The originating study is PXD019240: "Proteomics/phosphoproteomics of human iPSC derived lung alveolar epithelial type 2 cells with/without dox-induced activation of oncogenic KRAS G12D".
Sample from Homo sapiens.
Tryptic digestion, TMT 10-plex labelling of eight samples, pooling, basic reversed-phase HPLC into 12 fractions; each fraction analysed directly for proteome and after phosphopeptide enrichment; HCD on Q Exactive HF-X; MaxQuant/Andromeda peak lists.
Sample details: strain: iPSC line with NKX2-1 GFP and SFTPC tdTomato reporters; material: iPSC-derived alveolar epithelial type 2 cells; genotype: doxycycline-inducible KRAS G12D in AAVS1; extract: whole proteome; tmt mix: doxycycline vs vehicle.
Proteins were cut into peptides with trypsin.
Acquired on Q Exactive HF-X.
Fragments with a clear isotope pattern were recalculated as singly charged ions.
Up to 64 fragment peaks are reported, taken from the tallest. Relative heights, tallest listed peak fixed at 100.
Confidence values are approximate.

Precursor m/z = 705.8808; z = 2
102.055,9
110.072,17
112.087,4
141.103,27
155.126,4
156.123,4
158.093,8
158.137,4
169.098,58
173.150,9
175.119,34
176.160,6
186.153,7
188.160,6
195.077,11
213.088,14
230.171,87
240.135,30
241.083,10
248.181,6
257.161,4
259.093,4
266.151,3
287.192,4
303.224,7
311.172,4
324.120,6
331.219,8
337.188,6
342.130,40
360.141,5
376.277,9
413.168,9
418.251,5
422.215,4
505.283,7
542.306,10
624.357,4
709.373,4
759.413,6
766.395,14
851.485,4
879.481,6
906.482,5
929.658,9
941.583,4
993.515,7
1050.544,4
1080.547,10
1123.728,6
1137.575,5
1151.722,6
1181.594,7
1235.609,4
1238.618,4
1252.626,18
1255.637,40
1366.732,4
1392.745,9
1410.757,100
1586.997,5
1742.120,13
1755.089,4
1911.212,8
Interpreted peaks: 175.119 (y1); 759.413 (y9); 906.482 (y10); 1080.547 (y12); 331.219 (b1); 418.251 (b2); 505.283 (b3); 709.373 (b5); 766.395 (b6); 879.481 (b7); 993.515 (b9); 1050.544 (b10); 1137.575 (b11); 158.093 (y1-NH3); 257.161 (y2-NH3); 303.224 (a1); 851.485 (a7); 1410.757 (precursor); 112.087 (immonium R-NH3); 230.171 (tag ion)
Assignment: [TMT6plex]-TSSFGGLGGGSVR
Match confidence: almost certain
Runners-up: none found
Mods: a TMT 6/10/11-plex tag on the N-terminus; Chemical formula: C57[13C]4H100N17[15N]O20; Monoisotopic mass: 1409.7466 Da; Precursor mass error: +0.3 ppm; Intensity explained: 41%; Observed mass: 1409.747 Da; Peptide ends: one end was not made by the enzyme; Residues whose order the peaks leave open: none